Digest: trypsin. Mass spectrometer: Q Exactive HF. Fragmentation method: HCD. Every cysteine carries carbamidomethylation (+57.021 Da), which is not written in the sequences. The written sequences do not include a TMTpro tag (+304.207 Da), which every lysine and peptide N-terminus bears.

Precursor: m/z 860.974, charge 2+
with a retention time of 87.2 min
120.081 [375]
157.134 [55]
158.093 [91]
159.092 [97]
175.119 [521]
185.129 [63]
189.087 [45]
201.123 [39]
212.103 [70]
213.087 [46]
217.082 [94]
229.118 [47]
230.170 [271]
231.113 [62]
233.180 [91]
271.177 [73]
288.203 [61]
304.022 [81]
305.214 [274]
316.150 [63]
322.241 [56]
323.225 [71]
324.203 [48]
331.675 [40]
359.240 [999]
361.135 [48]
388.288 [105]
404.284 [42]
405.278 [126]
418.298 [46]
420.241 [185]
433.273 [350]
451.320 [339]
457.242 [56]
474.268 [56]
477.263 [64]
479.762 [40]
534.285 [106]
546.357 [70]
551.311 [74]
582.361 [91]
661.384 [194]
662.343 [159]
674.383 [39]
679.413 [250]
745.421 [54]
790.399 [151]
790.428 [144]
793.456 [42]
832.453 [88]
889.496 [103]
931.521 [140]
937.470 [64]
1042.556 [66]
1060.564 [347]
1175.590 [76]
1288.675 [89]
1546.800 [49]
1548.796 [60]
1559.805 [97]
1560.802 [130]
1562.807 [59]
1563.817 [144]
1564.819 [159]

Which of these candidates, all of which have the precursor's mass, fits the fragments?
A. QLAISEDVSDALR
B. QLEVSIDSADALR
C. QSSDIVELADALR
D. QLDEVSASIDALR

The peptide is QLDEVSASIDALR (D). Matched ions (b and y): 9 for A, 9 for B, 7 for C and 16 for D.

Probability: 99%
Fragment matches: 175.119 is y1; 288.203 is y2; 359.240 is y3; 474.268 is y4; 674.383 is y6; 745.421 is y7; 832.453 is y8; 931.521 is y9; 1060.564 is y10; 1175.590 is y11; 1288.675 is y12; 433.273 is b1; 546.357 is b2; 661.384 is b3; 790.428 is b4; 889.496 is b5; 158.093 is y1-NH3; 271.177 is y2-NH3; 457.242 is y4-NH3; 1042.556 is y10-H2O; 405.278 is a1; 157.134 is int AL-CO; 185.129 is int AL; 201.123 is int SI; 229.118 is int LD; 316.150 is int EVS; 305.214 is tag ion